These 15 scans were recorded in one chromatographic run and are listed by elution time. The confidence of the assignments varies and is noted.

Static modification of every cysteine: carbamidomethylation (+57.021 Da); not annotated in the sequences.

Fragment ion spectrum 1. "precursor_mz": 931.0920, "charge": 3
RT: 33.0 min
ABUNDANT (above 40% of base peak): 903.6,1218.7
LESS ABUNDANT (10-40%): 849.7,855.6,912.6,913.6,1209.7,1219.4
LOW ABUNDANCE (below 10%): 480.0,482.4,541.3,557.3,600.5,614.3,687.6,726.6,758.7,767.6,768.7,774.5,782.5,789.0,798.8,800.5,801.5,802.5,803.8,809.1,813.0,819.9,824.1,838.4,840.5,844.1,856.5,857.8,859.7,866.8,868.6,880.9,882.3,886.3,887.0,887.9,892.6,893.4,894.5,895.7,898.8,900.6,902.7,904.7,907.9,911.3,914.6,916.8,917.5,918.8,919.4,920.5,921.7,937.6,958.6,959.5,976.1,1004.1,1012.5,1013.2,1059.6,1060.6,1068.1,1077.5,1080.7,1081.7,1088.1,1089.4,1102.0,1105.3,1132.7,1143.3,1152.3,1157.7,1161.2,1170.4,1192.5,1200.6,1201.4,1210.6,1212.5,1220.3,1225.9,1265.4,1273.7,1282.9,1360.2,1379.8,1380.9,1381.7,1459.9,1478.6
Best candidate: LLKPGEEPSEYTDEEDTKDHSKQD selected as M+1
Est. probability: 99%
Next best: none found
Monoisotopic mass: 2789.2515 Da
Fragment ions:
614.3 → y5+
767.6 → b7+
768.7 → b7+ 13C
855.6 → y22+++ or y14++
1012.5 → y17++
1157.7 → b20++
1209.7 → y21-H2O++
1218.7 → y21++

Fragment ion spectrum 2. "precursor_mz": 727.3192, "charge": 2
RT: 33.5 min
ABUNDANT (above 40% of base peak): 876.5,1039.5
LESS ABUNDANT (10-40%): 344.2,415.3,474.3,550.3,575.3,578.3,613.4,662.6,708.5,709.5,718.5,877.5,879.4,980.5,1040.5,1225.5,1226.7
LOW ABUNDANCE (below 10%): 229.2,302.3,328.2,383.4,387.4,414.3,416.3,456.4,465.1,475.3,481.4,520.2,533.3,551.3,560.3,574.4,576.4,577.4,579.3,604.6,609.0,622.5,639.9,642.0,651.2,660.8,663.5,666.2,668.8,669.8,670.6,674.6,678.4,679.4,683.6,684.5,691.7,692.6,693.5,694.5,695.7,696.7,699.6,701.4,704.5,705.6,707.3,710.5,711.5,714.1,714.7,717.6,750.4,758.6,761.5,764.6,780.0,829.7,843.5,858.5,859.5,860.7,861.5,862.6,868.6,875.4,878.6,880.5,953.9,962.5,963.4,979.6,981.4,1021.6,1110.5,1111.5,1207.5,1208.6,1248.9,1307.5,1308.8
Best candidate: DIN(deam)AYN(deam)GETPTEK
Est. probability: 99%
Next best: none found
Monoisotopic mass: 1452.6256 Da
Fragment ions:
229.2 → b2+
344.2 → b3+
415.3 → b4+
416.3 → b4+ 13C
456.4 → y4-H2O+
474.3 → y4+
475.3 → y4+ 13C
550.3 → a5+
560.3 → b5-H2O+
575.3 → y5+
576.4 → y5+ 13C
578.3 → b5+
579.3 → b5+ 13C
613.4 → y11++
704.5 → y6+
718.5 → p-H2O++
750.4 → b7+
761.5 → y7+
858.5 → y8-H2O+
876.5 → y8+
877.5 → y8+ 13C
879.4 → b8+
880.5 → b8+ 13C
962.5 → b9-H2O+
980.5 → b9+
981.4 → b9+ 13C
1021.6 → y9-H2O+
1039.5 → y9+
1040.5 → y9+ 13C
1110.5 → y10+
1111.5 → y10+ 13C
1207.5 → y11-H2O+
1225.5 → y11+
1307.5 → b12+

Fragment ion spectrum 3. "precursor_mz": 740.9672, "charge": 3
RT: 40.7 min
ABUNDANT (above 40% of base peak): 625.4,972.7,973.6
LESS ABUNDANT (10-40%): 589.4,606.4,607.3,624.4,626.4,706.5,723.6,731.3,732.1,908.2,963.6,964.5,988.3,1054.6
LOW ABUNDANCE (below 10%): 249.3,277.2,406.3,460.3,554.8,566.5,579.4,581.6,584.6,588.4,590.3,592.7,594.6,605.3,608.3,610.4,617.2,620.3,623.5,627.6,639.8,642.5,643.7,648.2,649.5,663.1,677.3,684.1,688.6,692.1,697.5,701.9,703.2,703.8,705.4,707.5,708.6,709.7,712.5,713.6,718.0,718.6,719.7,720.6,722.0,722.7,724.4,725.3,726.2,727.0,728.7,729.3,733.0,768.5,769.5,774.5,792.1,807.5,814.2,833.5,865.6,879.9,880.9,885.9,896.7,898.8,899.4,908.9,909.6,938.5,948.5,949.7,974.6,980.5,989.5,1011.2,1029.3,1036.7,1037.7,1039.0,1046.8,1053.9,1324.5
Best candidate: IYEGMMHSSCQ(deam)QEM(ox)MDVK
Est. probability: 45%
Next best: IYEGMMHSSCQQ(deam)EM(ox)MDVK, 20%; IYEGMMHSSCQQEM(ox)MDVK selected as M+1, 10%; IYEGMMHSSCQQEMM(ox)DVK selected as M+1, 10%
Fragment ions under the best match:
249.3 → a2+
277.2 → b2+
406.3 → b3+
879.9 → y14++
908.2 → y15++
972.7 → y16++
988.3 → b16++
1037.7 → b17++
1054.6 → y17++

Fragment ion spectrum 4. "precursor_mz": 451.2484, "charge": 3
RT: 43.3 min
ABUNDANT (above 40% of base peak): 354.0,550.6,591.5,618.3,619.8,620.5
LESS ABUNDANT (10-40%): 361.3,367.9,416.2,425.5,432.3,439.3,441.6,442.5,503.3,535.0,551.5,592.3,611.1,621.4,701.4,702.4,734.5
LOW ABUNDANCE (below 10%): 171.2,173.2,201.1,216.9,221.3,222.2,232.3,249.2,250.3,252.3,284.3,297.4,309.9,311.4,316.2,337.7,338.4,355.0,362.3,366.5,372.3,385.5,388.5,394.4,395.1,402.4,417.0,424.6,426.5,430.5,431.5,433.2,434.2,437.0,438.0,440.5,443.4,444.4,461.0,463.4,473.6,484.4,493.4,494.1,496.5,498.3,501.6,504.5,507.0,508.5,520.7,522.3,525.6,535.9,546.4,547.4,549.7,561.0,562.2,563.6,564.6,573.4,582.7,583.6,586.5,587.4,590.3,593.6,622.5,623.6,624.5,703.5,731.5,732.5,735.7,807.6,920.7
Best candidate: LGITHVLN(deam)AAEGR
Est. probability: 99%
Next best: none found
Monoisotopic mass: 1350.7256 Da
Fragment ions:
171.2 → b2+
232.3 → y2+
284.3 → b3+
361.3 → y3+
362.3 → y3+ 13C
367.9 → b7++
416.2 → y8++ or b8-H2O++
425.5 → b8++
432.3 → y4+
433.2 → y4+ 13C
503.3 → y5+
504.5 → y5+ 13C
522.3 → b5+
535.0 → y10++
591.5 → y11++
611.1 → y12-H2O++
618.3 → y6+
619.8 → y12++
734.5 → b7+
735.7 → b7+ 13C
920.7 → b9+

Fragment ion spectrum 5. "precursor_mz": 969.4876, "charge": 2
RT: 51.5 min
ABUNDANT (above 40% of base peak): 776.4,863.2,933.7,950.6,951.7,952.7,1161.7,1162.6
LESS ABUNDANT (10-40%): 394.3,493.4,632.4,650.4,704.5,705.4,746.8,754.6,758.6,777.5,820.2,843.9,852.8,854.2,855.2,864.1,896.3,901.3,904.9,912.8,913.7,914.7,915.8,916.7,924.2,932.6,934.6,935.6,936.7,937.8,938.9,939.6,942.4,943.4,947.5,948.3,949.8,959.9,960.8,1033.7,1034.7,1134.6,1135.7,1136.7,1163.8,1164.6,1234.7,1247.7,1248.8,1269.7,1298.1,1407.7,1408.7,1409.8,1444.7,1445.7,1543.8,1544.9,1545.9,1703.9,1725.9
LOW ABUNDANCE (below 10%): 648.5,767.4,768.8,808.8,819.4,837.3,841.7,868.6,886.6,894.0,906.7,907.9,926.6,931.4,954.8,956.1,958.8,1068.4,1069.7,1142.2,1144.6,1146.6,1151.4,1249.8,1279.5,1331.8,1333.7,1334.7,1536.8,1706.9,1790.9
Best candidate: LVSTECLTTRPWVCSK selected as M+1
Est. probability: 99%
Next best: none found
Monoisotopic mass: 1935.9547 Da
Fragment ions:
394.3 → y3+
493.4 → y4+
704.5 → y11++
776.4 → y6+
777.5 → y6+ 13C
819.4 → y13++
863.2 → y14++
886.6 → b8-H2O+
932.6 → y7+
959.9 → p-H2O++
1033.7 → y8+
1134.6 → y9+
1135.7 → y9+ 13C
1144.6 → b10-NH3+
1161.7 → b10+
1162.6 → b10+ 13C
1247.7 → y10+
1407.7 → y11+
1444.7 → b12+
1445.7 → b12+ 13C
1536.8 → y12+
1543.8 → b13+
1544.9 → b13+ 13C
1703.9 → b14+
1706.9 → y14-H2O+
1790.9 → b15+

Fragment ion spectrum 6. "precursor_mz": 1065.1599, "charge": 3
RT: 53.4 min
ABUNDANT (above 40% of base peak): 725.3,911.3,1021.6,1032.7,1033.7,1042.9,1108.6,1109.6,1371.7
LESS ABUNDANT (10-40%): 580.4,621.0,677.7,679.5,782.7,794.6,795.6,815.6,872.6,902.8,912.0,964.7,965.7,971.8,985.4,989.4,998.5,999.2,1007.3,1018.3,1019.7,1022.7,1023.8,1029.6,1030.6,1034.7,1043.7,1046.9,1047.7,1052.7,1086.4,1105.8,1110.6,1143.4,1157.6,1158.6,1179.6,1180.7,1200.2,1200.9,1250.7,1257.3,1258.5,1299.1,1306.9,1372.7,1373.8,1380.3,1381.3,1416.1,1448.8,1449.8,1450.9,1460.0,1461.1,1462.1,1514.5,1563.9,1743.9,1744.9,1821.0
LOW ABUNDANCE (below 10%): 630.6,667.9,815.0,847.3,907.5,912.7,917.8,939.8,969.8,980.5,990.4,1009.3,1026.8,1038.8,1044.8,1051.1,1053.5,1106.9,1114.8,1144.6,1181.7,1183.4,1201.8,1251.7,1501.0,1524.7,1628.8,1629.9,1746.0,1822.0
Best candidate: DRPSESDELQTIQ(deam)EDPTAASGGLDVM(ox)ASQK selected as M+1
Est. probability: 70%
Next best: DRPSESDELQ(deam)TIQEDPTAASGGLDVM(ox)ASQK selected as M+1, 15%
Fragment ions under the best match:
580.4 → y5+
679.5 → y6+
725.3 → y15++
782.7 → y16++
794.6 → y7+
795.6 → y7+ 13C
815.6 → b14++
847.3 → y17++
907.5 → y8+
911.3 → y18++
964.7 → y9+
965.7 → y9+ 13C
1007.3 → b18++
1021.6 → y10+
1022.7 → y10+ 13C
1029.6 → b9+
1030.6 → b9+ 13C
1042.9 → b19++
1108.6 → y11+
1109.6 → y11+ 13C
1157.6 → b10+
1158.6 → b10+ 13C
1179.6 → y12+
1180.7 → y12+ 13C
1200.2 → b23++
1250.7 → y13+
1251.7 → y13+ 13C
1371.7 → b12+
1372.7 → b12+ 13C
1448.8 → y15+
1460.0 → b28++
1501.0 → b13+
1563.9 → y16+

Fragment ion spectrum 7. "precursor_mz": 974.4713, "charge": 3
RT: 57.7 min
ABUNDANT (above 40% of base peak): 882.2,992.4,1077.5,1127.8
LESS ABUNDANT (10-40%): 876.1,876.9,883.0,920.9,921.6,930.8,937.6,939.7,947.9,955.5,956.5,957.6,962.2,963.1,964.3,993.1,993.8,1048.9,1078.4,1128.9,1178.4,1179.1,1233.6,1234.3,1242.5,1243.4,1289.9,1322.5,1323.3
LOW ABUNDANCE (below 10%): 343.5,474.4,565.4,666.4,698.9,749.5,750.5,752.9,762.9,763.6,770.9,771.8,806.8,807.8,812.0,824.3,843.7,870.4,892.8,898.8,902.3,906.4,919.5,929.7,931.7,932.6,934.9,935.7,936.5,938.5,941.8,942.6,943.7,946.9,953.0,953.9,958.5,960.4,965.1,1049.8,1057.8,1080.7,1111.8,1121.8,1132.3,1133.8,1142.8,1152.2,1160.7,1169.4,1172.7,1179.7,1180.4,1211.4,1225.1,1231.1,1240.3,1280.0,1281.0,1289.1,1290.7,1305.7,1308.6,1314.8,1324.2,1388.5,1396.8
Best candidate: LYCQTTGLGGSAVAGHSSDQIENMVPVK selected as M+2
Est. probability: 45%
Next best: LYCQTTGLGGSAVAGHSSDQIEN(deam)MVPVK selected as M+1, 35%; LYCQTTGLGGSAVAGHSSDQ(deam)IENMVPVK selected as M+1, 15%
Deamidation and a 13C precursor both add about 1 Da.
Fragment ions under the best match:
565.4 → b4+
666.4 → b5+
770.9 → y14++
824.3 → b7+
934.9 → y18++
936.5 → y27+++
937.6 → b8+
938.5 → b8+ 13C
992.4 → y20++
1048.9 → y21++
1077.5 → y22++
1127.8 → y23++
1172.7 → y10+
1178.4 → y24++
1242.5 → y25++ or y11-NH3+
1289.1 → b25++
1308.6 → b13+
1322.5 → y26++

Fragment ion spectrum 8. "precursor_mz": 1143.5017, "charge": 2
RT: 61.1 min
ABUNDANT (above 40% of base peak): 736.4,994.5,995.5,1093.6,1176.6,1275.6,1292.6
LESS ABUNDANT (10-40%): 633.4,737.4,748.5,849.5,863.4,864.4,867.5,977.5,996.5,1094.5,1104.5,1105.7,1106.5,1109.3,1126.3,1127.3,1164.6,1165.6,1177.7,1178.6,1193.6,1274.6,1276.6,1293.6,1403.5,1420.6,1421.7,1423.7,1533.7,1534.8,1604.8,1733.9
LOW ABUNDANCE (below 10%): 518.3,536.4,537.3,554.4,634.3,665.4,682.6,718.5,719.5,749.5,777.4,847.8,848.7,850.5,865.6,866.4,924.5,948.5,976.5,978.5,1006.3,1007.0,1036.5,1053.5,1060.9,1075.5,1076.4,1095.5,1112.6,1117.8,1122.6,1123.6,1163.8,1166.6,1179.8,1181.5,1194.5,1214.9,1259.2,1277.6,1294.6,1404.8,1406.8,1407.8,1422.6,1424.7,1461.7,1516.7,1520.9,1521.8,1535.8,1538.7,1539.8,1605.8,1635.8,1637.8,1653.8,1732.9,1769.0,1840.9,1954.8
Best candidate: QFYDQALQQAVMDDDAN(deam)NAK
Est. probability: 60%
Next best: QFYDQALQQAVMDDDANN(deam)AK, 35%
Too few site-determining ions to place the modification firmly.
Fragment ions under the best match:
518.3 → y5+
536.4 → b4-H2O+
554.4 → b4+
633.4 → y6+
634.3 → y6+ 13C
665.4 → b5-NH3+
736.4 → b6-NH3+
737.4 → b6-NH3+ 13C
748.5 → y7+
749.5 → y7+ 13C
849.5 → b7-NH3+
850.5 → b7-NH3+ 13C
863.4 → y8+
864.4 → y8+ 13C
866.4 → b7+
924.5 → y17++
976.5 → b8-H2O+ or y9-H2O+
977.5 → b8-NH3+ or y9-NH3+
994.5 → y9+ or b8+
1075.5 → y10-H2O+
1093.6 → y10+
1094.5 → y10+ 13C
1104.5 → b9-H2O+
1122.6 → b9+
1123.6 → b9+ 13C
1164.6 → y11+
1165.6 → y11+ 13C
1176.6 → b10-NH3+
1177.7 → b10-NH3+ 13C
1193.6 → b10+
1194.5 → b10+ 13C
1274.6 → b11-H2O+ or y12-H2O+
1275.6 → b11-NH3+ or y12-NH3+
1292.6 → y12+
1293.6 → y12+ 13C
1406.8 → b12-NH3+
1407.8 → b12-NH3+ 13C
1420.6 → y13+
1421.7 → y13+ 13C
1423.7 → b12+
1424.7 → b12+ 13C
1516.7 → y14-NH3+
1520.9 → b13-H2O+
1533.7 → y14+
1534.8 → y14+ 13C
1538.7 → b13+
1539.8 → b13+ 13C
1604.8 → y15+
1605.8 → y15+ 13C
1635.8 → b14-H2O+
1653.8 → b14+
1732.9 → y16+
1769.0 → b15+
1954.8 → b17+

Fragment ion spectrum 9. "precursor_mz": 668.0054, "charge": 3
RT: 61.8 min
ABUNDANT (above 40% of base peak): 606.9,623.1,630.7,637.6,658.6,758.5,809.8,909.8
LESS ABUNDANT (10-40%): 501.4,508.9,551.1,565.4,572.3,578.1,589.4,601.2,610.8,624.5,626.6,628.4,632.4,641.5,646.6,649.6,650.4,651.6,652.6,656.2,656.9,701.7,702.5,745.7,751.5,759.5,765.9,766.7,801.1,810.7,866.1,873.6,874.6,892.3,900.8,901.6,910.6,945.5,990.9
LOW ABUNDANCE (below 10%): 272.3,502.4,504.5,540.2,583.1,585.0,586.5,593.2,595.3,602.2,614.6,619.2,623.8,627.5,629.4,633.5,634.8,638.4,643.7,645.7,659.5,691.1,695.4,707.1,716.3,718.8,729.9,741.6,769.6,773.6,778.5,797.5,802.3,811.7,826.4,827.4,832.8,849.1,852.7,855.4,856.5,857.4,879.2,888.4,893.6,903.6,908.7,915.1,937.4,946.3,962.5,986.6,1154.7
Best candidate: unassigned

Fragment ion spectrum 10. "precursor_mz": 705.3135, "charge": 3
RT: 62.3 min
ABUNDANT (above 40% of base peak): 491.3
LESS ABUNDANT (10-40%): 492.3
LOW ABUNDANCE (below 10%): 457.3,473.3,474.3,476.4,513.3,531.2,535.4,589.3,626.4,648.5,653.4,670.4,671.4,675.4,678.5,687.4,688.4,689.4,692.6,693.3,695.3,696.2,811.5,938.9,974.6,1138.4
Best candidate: AEEFSEAQDMYYLETSAK selected as M+2
Est. probability: 90%
Next best: none found
Monoisotopic mass: 2110.9041 Da
Fragment ions:
811.5 → y7+
974.6 → y8+

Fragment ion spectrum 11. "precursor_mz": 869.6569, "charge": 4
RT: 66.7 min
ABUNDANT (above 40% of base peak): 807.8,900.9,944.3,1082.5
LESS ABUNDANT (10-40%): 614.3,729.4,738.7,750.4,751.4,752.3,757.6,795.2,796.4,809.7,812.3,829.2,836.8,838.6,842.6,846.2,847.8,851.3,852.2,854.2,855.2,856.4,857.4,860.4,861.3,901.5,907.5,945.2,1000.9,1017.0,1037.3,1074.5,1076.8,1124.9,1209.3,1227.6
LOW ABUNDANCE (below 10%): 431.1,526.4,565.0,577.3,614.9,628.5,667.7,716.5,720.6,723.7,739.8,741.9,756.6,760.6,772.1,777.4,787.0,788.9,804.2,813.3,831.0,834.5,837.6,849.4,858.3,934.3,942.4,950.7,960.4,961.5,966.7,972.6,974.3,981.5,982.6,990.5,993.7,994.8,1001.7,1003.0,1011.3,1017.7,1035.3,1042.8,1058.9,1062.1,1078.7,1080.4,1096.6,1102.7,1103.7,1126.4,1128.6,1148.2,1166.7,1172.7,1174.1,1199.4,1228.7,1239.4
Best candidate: TEPVAEEGEDAVTM(ox)LSAPEALTEEEQ(deam)EELRR
Est. probability: 70%
Next best: TEPVAEEGEDAVTM(ox)LSAPEALTEEEQEELRR selected as M+1, 20%
Deamidation and a 13C precursor both add about 1 Da.
Fragment ions under the best match:
750.4 → y19+++
795.2 → b15++ or b8-H2O+
838.6 → b16++
900.9 → y15++
942.4 → b9+
944.3 → y16++
950.7 → y25+++
960.4 → y7+
961.5 → y7+ 13C
1000.9 → y17++
1074.5 → y18++
1082.5 → y29+++
1124.9 → y19++
1227.6 → b12+
1228.7 → b12+ 13C

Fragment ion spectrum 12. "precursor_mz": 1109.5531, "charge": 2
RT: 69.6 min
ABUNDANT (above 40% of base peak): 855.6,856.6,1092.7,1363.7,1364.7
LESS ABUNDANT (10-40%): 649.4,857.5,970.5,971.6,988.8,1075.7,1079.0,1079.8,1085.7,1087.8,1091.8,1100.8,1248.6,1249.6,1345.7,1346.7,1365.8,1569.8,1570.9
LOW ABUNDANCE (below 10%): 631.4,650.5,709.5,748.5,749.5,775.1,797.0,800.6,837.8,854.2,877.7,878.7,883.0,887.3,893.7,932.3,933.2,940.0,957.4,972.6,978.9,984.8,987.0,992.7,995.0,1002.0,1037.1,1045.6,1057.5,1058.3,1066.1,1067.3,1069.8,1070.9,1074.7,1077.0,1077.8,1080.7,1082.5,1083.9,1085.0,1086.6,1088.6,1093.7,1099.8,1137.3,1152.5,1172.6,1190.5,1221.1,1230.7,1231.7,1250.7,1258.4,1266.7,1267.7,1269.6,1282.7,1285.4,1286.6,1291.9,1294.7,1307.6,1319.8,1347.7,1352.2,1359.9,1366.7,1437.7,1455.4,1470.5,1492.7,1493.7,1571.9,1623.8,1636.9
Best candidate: EILVGDVGQTVDDPYTTFVK with a sodium ion in place of a proton (+21.982 Da) (unlocalised)
Est. probability: 90%
Next best: none found
Fragment ions:
631.4 → b6-H2O+
649.4 → b6+
650.5 → b6+ 13C
748.5 → b7+
855.6 → y7+
856.6 → y7+ 13C
970.5 → y8+
971.6 → y8+ 13C
988.8 → y18++
1085.7 → y9+
1100.8 → p-H2O++
1230.7 → b12-H2O+
1248.6 → b12+
1249.6 → b12+ 13C
1345.7 → b13-H2O+
1363.7 → b13+
1364.7 → b13+ 13C
1569.8 → y14+
1570.9 → y14+ 13C
1623.8 → b15+

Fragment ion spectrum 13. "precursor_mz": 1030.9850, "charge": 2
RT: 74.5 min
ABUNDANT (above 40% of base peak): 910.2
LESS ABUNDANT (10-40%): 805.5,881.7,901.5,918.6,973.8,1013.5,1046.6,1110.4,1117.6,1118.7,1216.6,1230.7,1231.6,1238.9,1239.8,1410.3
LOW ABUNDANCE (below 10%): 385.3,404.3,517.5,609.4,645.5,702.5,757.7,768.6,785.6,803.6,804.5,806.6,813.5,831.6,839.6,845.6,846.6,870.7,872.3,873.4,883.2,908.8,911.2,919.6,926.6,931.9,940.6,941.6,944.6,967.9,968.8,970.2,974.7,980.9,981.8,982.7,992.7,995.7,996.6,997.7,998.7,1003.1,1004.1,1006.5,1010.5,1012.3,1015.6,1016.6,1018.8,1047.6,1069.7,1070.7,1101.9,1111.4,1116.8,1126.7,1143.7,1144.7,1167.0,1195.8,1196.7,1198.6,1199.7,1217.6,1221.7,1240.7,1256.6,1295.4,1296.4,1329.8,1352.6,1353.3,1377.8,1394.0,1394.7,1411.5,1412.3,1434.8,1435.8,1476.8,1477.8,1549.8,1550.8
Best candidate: EIGPN(deam)DGFLAQLCQLNDR
Est. probability: 95%
Next best: none found
Monoisotopic mass: 2059.9633 Da
Fragment ions:
404.3 → y3+
517.5 → y4+
609.4 → b6-H2O+
645.5 → y5+
805.5 → y6+
806.6 → y6+ 13C
813.5 → b8-H2O+
831.6 → b8+
881.7 → y15++
901.5 → y7-NH3+
910.2 → y16++
918.6 → y7+
919.6 → y7+ 13C
926.6 → b9-H2O+
944.6 → b9+
1015.6 → b10+
1016.6 → b10+ 13C
1046.6 → y8+
1047.6 → y8+ 13C
1117.6 → y9+
1118.7 → y9+ 13C
1143.7 → b11+
1230.7 → y10+
1231.6 → y10+ 13C
1239.8 → b12-NH3+
1240.7 → b12-NH3+ 13C
1256.6 → b12+
1377.8 → y11+
1434.8 → y12+
1435.8 → y12+ 13C
1549.8 → y13+
1550.8 → y13+ 13C

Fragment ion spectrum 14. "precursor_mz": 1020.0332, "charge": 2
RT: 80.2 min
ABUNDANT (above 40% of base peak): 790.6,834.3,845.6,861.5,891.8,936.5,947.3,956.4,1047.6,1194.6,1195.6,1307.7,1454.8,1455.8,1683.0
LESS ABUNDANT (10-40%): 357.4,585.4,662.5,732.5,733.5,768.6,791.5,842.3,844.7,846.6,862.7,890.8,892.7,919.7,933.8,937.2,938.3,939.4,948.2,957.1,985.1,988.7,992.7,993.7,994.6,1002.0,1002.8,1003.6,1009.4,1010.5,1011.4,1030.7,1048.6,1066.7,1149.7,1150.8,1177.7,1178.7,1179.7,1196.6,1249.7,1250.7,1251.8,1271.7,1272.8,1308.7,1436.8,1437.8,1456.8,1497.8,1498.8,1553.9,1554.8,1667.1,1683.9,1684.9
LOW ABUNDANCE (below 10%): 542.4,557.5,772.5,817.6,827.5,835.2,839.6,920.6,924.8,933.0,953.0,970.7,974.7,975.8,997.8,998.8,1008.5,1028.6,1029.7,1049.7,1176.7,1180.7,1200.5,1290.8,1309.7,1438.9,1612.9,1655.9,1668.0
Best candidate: KEDLVFIFWAPENAPLK and a sodium ion in place of a proton (+21.982 Da), position not fixed by the fragments
Est. probability: 90%
Next best: none found
Fragment ions:
357.4 → y3+
542.4 → y5+
557.5 → a5+
585.4 → b5+
732.5 → b6+
733.5 → b6+ 13C
772.5 → y7-H2O+
790.6 → y7+
791.5 → y7+ 13C
817.6 → a7+
827.5 → b7-H2O+
834.3 → y14++
845.6 → b7+
846.6 → b7+ 13C
861.5 → y8+
862.7 → y8+ 13C
891.8 → y15++
947.3 → b16++ or y16-H2O++
956.4 → y16++
992.7 → b8+
993.7 → b8+ 13C
1011.4 → p-H2O++
1047.6 → y9+
1048.6 → y9+ 13C
1176.7 → y10-H2O+
1177.7 → y10-NH3+
1178.7 → b9+
1179.7 → b9+ 13C
1194.6 → y10+
1195.6 → y10+ 13C
1249.7 → b10+
1290.8 → y11-NH3+
1307.7 → y11+
1308.7 → y11+ 13C
1436.8 → y12-H2O+
1437.8 → y12-NH3+
1438.9 → y12-NH3+ 13C
1454.8 → y12+
1455.8 → y12+ 13C
1497.8 → b12+
1498.8 → b12+ 13C
1553.9 → y13+
1554.8 → y13+ 13C
1667.1 → y14+
1668.0 → y14+ 13C
1683.0 → b14+
1683.9 → b14+ 13C

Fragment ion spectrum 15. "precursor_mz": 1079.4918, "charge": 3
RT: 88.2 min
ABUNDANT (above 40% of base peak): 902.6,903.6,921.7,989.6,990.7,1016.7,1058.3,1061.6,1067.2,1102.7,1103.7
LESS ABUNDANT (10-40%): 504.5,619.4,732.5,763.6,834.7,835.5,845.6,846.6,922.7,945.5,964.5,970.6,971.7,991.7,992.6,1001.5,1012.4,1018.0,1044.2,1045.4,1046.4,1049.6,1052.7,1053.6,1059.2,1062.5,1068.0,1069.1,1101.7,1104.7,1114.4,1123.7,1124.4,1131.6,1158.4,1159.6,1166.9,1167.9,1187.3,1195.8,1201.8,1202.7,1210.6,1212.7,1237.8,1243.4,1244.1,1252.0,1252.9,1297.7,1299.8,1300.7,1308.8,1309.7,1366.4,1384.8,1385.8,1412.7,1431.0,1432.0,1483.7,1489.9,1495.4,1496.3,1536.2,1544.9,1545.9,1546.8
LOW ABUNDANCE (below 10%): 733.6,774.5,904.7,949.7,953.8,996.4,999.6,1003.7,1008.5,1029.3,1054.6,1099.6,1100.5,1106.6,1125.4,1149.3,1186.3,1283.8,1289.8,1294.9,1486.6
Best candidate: ISMDCPEHLESIDSMCQVLSGLIDEEVK selected as M+2
Est. probability: 80%
Next best: ISMDCPEHLESIDSMCQ(deam)VLSGLIDEEVK selected as M+1, 20%
Deamidation and a 13C precursor both add about 1 Da.
Fragment ions under the best match:
504.5 → y4+
619.4 → y5+
732.5 → y6+
733.6 → y6+ 13C
845.6 → y7+
902.6 → y8+
903.6 → y8+ 13C
953.8 → b16++
989.6 → y9+
990.7 → y9+ 13C
1012.4 → y18++ or y26+++
1058.3 → b18-H2O++
1067.2 → b18++
1102.7 → y10+
1103.7 → y10+ 13C
1123.7 → b19++
1195.8 → b21++
1201.8 → y11+
1202.7 → y11+ 13C
1212.7 → b10+
1308.8 → b23++
1366.4 → b24++
1384.8 → a12+
1412.7 → b12+
1431.0 → b25++
1489.9 → y13+
1495.4 → b26++
1544.9 → b27++

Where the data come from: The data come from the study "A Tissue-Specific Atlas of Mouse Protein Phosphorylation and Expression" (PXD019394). The sample was prepared from Mus musculus. Sample details: run type: fraction series; material: brain; extract: whole proteome, in-gel tryptic digest; fraction: 11. Protein digestion was performed with trypsin. Instrument = LTQ Orbitrap; fragmentation = CID. Fragments were measured at unit resolution, so match them within 0.5 m/z.